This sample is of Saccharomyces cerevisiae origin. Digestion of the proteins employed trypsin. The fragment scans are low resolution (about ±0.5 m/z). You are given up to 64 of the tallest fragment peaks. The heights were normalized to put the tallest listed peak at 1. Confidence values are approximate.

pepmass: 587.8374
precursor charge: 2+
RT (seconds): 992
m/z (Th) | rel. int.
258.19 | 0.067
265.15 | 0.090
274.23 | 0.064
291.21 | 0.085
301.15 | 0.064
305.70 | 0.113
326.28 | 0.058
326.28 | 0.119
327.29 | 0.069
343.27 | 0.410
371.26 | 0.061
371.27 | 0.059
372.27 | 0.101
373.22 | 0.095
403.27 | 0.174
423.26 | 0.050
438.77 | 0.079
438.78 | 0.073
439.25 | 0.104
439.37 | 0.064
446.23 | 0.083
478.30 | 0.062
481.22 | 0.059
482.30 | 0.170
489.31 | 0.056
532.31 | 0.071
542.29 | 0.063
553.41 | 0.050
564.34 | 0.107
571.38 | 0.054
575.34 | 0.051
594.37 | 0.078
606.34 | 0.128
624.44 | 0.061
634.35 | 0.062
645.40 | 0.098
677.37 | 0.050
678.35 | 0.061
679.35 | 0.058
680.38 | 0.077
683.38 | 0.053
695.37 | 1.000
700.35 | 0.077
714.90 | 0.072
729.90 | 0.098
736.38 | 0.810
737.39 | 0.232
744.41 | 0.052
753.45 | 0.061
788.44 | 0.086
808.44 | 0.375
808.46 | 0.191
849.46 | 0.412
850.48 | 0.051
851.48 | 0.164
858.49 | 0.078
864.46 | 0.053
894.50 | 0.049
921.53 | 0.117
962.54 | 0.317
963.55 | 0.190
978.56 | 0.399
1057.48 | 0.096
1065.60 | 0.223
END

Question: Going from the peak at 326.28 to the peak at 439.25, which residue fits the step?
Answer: The residue mass of leucine or isoleucine (L/I) is 113.08, which matches the gap of 112.97.

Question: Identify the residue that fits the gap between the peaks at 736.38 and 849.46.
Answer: It works out to 113.08, which fits leucine or isoleucine (L/I) (residue mass 113.08).

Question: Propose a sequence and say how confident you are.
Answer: {"LVLLGDSSVGKS": 0.99}

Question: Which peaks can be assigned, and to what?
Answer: 736.38 = y8; 849.46 = y9; 962.54 = y10; 737.39 = y8 M+1; 963.55 = y10 M+1; 326.28 = b3; 564.34 = y6; 439.25 = b4; 372.27 = y4-H2O; 291.21 = y3; 680.38 = b7-H2O; 478.30 = b5-H2O; 850.48 = y9 M+1

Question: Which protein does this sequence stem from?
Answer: GTP-binding protein YPT52 (YPT52, P36018), residues 6 to 17.

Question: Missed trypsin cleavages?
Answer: Cleavage was missed after K11, for a total of 1.